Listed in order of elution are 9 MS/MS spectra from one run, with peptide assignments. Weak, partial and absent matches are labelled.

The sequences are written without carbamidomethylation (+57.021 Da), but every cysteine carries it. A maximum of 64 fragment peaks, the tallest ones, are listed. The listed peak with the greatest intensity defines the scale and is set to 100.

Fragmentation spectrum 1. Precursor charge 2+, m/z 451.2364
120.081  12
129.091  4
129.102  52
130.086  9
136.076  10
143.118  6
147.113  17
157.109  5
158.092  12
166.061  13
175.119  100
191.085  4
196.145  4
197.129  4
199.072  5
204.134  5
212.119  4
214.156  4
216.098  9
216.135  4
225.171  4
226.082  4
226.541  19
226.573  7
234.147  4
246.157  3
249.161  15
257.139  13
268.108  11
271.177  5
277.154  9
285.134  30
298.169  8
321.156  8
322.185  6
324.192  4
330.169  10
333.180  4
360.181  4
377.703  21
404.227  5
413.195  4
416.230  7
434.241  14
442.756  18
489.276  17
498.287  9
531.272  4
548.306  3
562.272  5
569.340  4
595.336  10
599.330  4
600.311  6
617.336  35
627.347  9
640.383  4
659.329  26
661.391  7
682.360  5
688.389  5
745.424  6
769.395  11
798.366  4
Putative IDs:
1) FHQSINR: 70%
2) another sequence or form: 30%
Observed mass: 900.458 Da
What each peak is: y1 (175.119), y5 (617.336), b2 (285.134), y6^2 (377.703), y4 (489.276), a2 (257.139), y1-17 (158.092), immonium F (120.081), y5-17 (600.311), y1-18 (157.109), y5-18 (599.330), b3 (413.195)

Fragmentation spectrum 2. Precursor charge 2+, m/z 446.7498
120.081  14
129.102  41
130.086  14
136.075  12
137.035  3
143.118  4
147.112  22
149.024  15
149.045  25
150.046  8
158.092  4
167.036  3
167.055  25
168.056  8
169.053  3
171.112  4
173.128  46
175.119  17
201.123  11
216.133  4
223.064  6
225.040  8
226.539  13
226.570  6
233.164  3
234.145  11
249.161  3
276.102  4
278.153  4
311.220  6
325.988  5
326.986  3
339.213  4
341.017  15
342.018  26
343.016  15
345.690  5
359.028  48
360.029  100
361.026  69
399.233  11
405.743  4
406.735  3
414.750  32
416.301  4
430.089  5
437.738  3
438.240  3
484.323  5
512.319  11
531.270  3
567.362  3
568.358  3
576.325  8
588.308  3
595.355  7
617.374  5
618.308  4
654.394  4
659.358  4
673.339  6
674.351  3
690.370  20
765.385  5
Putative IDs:
1) RLEIM(ox)SK: 60%
2) another sequence or form: 40%
Observed mass: 891.485 Da
What each peak is: y1-18 (129.102), precursor-64^2 (414.750), y1 (147.112), y1-17 (130.086), b4 (512.319), b3 (399.233), y2 (234.145), b5-64 (595.355), a4 (484.323), b5 (659.358), y2-18 (216.133), precursor-17^2 (438.240), precursor-18^2 (437.738)

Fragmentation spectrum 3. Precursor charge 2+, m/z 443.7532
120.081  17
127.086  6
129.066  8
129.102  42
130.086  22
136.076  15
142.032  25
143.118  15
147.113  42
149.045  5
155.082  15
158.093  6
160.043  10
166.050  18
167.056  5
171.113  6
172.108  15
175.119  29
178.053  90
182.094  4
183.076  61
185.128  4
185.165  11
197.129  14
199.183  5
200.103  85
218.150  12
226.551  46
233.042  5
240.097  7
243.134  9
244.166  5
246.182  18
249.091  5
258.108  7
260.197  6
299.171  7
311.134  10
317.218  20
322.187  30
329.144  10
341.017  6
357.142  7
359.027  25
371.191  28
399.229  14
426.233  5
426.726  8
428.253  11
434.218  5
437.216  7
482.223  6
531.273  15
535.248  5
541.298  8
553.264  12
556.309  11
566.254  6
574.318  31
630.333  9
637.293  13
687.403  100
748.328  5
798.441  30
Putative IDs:
1) AQLEQAVK: 80%
2) another sequence or form: 20%
Observed mass: 885.492 Da
What each peak is: y6 (687.403), b2 (200.103), b2-17 (183.076), y1-18 (129.102), y1 (147.113), y5 (574.318), y7-17 (798.441), int(QLE) (371.191), y1-17 (130.086), y3 (317.218), y2 (246.182), int(AV-28) (143.118), a2 (172.108), y7-18^2 (399.229), b5-17 (553.264), y5-18 (556.309), y4-17 (428.253), int(EQA-18) (311.134), int(EQA) (329.144), int(LE) (243.134), int(QAV) (299.171), int(EQ-18) (240.097), int(EQ) (258.108), int(AV) (171.113), b2-18 (182.094)

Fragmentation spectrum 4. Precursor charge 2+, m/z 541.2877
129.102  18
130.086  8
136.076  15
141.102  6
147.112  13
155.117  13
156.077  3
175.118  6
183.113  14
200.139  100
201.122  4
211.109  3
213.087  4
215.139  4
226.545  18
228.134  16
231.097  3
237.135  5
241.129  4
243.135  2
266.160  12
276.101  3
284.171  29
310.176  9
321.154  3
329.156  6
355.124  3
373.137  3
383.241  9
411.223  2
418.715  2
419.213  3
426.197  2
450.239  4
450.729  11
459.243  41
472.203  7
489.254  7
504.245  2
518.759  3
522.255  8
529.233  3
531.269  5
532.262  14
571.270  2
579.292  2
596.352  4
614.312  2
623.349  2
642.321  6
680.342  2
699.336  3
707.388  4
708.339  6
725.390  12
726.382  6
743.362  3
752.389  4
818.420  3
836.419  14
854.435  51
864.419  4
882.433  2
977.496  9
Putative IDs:
1) NIEENVVHK: 85%
2) another sequence or form: 15%
Elemental formula: C46H76N14O16
Observed mass: 1080.561 Da
What each peak is: a2 (200.139), y7 (854.435), y2 (284.171), y1-18 (129.102), b2 (228.134), y7-18 (836.419), y1 (147.112), y2-18 (266.160), y6 (725.390), y3 (383.241), y1-17 (130.086), int(EENV) (472.203), int(VH) (237.135), y5 (596.352), y6-18 (707.388), int(IE-28) (215.139), y7-17^2 (419.213), int(EEN) (373.137), b6 (699.336), b2-17 (211.109), int(EEN-18) (355.124), int(IE) (243.135), y7-18^2 (418.715)

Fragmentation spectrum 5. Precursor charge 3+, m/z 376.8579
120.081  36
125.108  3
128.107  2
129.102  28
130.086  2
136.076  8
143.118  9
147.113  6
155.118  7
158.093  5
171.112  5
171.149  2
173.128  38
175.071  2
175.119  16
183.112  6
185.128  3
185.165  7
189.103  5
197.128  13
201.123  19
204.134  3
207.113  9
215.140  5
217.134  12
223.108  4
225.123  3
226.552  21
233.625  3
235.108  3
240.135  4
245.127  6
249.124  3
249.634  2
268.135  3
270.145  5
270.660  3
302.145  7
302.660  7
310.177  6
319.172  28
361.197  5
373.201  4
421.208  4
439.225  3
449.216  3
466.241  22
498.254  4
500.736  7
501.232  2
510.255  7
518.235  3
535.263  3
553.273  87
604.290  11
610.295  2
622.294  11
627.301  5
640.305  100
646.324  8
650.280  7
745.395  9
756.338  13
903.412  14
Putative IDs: not identified
Observed mass: 1127.552 Da

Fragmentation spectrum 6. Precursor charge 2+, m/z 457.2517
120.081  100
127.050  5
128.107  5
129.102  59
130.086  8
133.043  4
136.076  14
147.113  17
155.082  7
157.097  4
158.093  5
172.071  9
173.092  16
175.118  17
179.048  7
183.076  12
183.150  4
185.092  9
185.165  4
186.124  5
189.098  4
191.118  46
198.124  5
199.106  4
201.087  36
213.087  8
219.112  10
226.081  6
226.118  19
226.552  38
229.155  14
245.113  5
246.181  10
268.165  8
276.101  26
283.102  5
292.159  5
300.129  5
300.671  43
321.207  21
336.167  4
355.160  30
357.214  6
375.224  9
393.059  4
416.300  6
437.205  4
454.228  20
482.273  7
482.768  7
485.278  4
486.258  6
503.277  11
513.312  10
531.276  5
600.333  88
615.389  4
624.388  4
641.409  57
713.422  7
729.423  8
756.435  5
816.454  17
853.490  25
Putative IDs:
1) EAIPQEVK: 95%
Elemental formula: C40H68N10O14
Observed mass: 912.489 Da
What each peak is: y5 (600.333), y1-18 (129.102), y5^2 (300.671), b2 (201.087), int(PQE) (355.160), int(PQEV) (454.228), y1 (147.113), a2 (173.092), y2-17 (229.155), b2-18 (183.076), y4 (503.277), y2 (246.181), y3 (375.224), y1-17 (130.086), y6 (713.422), y4-17 (486.258), y6^2 (357.214), y5-17^2 (292.159)
Probable second peptide in the scan: AFGNQPDPQLRK (3+, m/z 457.58): b2 (219.112), y3 (416.300), y5 (641.409), y6 (756.435), y7 (853.490)

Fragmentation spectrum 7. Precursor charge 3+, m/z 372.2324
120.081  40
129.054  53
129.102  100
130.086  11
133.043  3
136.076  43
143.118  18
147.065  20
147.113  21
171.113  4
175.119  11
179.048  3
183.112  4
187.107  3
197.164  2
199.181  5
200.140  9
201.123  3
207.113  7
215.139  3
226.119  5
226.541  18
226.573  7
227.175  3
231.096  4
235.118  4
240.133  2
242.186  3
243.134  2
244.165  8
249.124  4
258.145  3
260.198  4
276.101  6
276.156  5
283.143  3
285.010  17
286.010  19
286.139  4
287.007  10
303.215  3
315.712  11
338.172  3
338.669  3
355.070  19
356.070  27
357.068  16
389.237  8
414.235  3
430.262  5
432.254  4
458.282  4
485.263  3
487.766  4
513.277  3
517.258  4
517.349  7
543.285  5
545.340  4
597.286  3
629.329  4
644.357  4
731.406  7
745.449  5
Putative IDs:
1) AKGLDIKIEK: 85%
2) another sequence or form: 15%
Elemental formula: C50H91N13O15
Observed mass: 1113.675 Da
What each peak is: y1-18 (129.102), b3-18^2 (120.081), y1 (147.113), y5^2 (315.712), y1-17 (130.086), b2 (200.140), y3 (389.237), y6 (745.449), y2 (276.156), y8^2 (458.282), b2-17 (183.112), y2-18 (258.145), b5 (485.263), b3-17 (240.133)

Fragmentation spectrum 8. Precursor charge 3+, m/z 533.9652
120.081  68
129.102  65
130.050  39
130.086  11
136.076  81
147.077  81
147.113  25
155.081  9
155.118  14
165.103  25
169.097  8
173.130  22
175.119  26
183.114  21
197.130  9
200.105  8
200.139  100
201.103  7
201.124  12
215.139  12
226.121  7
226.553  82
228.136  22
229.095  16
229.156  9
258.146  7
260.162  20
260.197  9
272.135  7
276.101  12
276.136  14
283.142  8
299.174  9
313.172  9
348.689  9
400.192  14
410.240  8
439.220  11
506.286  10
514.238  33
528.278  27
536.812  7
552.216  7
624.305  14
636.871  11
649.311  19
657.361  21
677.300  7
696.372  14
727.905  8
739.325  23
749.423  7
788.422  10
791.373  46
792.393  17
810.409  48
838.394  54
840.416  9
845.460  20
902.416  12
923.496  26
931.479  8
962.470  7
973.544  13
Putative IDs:
1) NNVTVVKGTAEVVNR: 85%
2) another sequence or form: 15%
Elemental formula: C67H118N22O23
Observed mass: 1598.874 Da
What each peak is: b5 (528.278), y1 (175.119), y8 (845.460), b2 (229.095), y9 (973.544), y12^2 (636.871), y7 (788.422), y10^2 (536.812), y2-17 (272.135)

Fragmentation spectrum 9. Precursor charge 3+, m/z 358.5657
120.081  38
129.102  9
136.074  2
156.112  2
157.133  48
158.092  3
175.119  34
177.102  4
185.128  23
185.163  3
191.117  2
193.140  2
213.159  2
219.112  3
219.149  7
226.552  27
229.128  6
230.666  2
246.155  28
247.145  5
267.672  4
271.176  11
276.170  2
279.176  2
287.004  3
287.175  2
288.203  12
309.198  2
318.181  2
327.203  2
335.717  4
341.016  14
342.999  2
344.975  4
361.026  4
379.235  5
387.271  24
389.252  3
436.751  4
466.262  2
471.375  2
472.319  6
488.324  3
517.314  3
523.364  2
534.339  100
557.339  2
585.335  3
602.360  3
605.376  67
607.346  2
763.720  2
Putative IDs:
1) FKIVNIIAR: 85%
2) another sequence or form: 15%
Elemental formula: C51H88N14O11
Observed mass: 1072.675 Da
What each peak is: immonium F (120.081), y1 (175.119), y2 (246.155), y2-17 (229.128), y4 (472.319), b5-17 (585.335), b3 (389.252), b5 (602.360), b4 (488.324), y1-17 (158.092), b2 (276.170), int(IVN) (327.203)

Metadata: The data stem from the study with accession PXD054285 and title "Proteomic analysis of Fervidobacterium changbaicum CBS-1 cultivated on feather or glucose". The sample comes from Fervidobacterium changbaicum. Conditions of this sample: strain: CBS-1; genome: CP026721. The peptides come from proteins digested with trypsin. Mass spectrometer: Orbitrap Exploris 480.